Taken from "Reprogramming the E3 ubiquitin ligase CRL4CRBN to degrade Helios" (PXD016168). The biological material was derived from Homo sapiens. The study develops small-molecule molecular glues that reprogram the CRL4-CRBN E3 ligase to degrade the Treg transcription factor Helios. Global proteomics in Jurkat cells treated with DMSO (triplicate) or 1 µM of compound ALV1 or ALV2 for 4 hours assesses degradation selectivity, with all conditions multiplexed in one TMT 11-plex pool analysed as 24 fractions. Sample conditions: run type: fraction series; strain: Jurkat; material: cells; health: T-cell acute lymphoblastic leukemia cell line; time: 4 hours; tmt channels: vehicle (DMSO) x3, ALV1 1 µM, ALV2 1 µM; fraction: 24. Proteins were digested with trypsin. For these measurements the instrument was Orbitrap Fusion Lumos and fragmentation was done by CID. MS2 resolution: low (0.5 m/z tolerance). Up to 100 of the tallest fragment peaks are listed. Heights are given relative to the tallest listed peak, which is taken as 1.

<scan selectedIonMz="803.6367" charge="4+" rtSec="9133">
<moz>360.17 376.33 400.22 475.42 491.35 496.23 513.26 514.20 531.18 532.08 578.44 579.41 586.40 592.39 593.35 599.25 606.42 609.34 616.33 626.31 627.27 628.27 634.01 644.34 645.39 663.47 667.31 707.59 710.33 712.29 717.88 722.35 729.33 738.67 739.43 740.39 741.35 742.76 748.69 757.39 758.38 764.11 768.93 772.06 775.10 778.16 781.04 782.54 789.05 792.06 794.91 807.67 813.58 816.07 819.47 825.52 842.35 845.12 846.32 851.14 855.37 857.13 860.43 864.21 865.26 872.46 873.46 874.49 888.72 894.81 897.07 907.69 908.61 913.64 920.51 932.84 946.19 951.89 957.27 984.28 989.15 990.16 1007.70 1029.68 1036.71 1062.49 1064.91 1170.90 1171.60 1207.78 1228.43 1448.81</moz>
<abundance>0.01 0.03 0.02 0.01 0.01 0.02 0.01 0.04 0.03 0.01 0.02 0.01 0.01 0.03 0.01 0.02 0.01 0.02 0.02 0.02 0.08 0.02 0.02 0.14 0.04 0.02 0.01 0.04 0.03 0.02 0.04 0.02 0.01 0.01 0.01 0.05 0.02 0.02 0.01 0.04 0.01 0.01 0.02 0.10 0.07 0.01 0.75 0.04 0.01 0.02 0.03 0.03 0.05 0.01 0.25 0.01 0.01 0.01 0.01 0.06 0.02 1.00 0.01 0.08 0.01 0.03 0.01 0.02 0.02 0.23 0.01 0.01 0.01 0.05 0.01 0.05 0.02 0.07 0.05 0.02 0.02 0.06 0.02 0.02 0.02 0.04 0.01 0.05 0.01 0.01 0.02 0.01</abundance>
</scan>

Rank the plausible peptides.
{"DEDGNILDPDNTSVISLFHAHEEATDK(+229.16)": 0.99}

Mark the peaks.
  376.33 y1+
  514.20 b5-NH3+
  531.18 b5+
  532.08 b5+ M+1
  592.39 y3+
  593.35 y3+ M+1
  627.27 b6-NH3+
  628.27 b6-NH3+ M+1
  634.01 y9++
  644.34 b6+
  707.59 y10++
  740.39 b7-NH3+
  741.35 b7-NH3+ M+1
  757.39 b7+
  758.38 b7+ M+1
  781.04 y19+++
  819.47 y20+++
  857.13 y21+++
  864.21 y13++
  872.46 b8+
  873.46 b8+ M+1
  894.81 y22+++
  913.64 y14++
  957.27 y15++
  1007.70 y16++
  1170.90 y19++
  1228.43 y20++

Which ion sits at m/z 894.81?
Assignment for m/z 894.81: y22+++, i.e. the last 22 residues (ILDPDNTSVISLFHAHEEATDK), charge 3+.

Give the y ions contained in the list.
y1, y3, y9, y10, y13, y14, y15, y16, y19, y20, y21 and y22.

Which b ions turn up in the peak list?
b5, b6, b7 and b8.